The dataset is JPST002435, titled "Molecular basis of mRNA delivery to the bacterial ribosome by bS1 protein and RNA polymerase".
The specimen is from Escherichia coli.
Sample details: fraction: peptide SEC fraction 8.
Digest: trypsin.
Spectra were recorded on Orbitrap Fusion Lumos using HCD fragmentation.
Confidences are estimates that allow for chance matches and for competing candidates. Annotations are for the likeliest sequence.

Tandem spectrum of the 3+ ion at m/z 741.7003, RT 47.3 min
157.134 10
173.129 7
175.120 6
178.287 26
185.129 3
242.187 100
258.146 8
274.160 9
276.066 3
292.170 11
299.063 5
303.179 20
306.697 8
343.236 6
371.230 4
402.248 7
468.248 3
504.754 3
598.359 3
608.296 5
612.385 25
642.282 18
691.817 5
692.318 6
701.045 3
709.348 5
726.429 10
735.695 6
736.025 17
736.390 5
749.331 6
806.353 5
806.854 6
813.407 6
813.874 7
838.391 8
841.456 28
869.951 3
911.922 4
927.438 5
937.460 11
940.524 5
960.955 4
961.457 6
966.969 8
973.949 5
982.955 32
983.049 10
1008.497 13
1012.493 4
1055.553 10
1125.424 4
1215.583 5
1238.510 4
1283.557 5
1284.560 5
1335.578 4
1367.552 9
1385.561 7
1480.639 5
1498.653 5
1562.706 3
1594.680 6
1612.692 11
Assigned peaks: 175.12 = y1 +R, 303.18 = y3 +GA, 402.25 = y4 +V, 612.39 = y6 +PL, 306.70 = y6²⁺, 726.43 = y7 +N, 841.46 = y8 +D, 940.52 = y9 +V, 1055.55 = y10 +D, 1215.58 = y11 +C[+57.0215], 608.30 = y11²⁺, 185.13 = b2 +LA, 709.35 = b6, 838.39 = b7 +E, 937.46 = b8 +V, 1008.50 = b9 +A, 504.75 = b9²⁺, 1283.56 = b11 +C[+57.0215]D, 642.28 = b11²⁺, 691.82 = b12²⁺ +V, 749.33 = b13²⁺ +D, 806.35 = b14²⁺ +N, 960.96 = b17²⁺ +PLV, 692.32 = b6-NH3, 1480.64 = b13-NH3, 1594.68 = b14-NH3, 157.13 = a2, 735.70 = precursor-H2O³⁺, 736.03 = precursor-NH3³⁺, 276.07 = int(C[+57.0215]D), 806.85 = b14²⁺+i, 961.46 = b17²⁺+i, 1284.56 = b11+i
Call: LANC[+57.0215]HIEVAC[+57.0215]DVDNPLVGAR
Confidence in the match: 0.90
Modifications: carbamidomethylation on C4 and carbamidomethylation on C10; Chemical formula: C92H151N29O31S2; Calculated mass: 2222.0572 Da; Share of listed intensity explained: 47%; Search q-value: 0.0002; From protein: Glycerate 3-kinase (glxK, P77364); Species: Escherichia coli; Precursor neutral mass: 2222.079 Da